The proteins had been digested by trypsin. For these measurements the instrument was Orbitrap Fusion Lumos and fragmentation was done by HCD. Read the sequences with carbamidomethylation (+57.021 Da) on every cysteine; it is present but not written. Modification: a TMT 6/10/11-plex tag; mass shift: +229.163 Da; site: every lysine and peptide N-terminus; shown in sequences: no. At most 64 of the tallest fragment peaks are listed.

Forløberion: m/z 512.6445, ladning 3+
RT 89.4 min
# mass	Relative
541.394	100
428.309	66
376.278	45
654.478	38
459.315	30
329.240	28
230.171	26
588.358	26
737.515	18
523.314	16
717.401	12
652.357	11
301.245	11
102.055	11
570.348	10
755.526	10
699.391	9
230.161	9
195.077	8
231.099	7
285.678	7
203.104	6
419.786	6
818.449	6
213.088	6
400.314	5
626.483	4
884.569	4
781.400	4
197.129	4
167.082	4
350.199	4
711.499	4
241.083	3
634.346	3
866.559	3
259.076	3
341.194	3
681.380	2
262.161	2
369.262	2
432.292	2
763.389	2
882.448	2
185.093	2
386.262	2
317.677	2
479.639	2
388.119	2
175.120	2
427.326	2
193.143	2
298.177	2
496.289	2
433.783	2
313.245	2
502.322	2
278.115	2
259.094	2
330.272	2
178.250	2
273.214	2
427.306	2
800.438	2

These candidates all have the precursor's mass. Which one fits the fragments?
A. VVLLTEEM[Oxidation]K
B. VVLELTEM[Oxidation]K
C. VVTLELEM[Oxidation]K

The answer is A.

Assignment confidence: very strong
Interpreted peaks:
376.278: y1
523.314: y2
262.161: y2(2+)
652.357: y3
781.400: y4
882.448: y5
329.240: b1
428.309: b2
541.394: b3
654.478: b4
755.526: b5
884.569: b6
459.315: y2-CH4SO
230.161: y2-CH4SO(2+)
588.358: y3-CH4SO
634.346: y3-H2O
317.677: y3-H2O(2+)
717.401: y4-CH4SO
763.389: y4-H2O
818.449: y5-CH4SO
737.515: b5-H2O
866.559: b6-H2O
301.245: a1
400.314: a2
626.483: a4
203.104: int TE-CO
213.088: int TE-H2O
231.099: int TE
241.083: int EE-H2O
259.094: int EE
102.055: immonium E
230.171: tag ion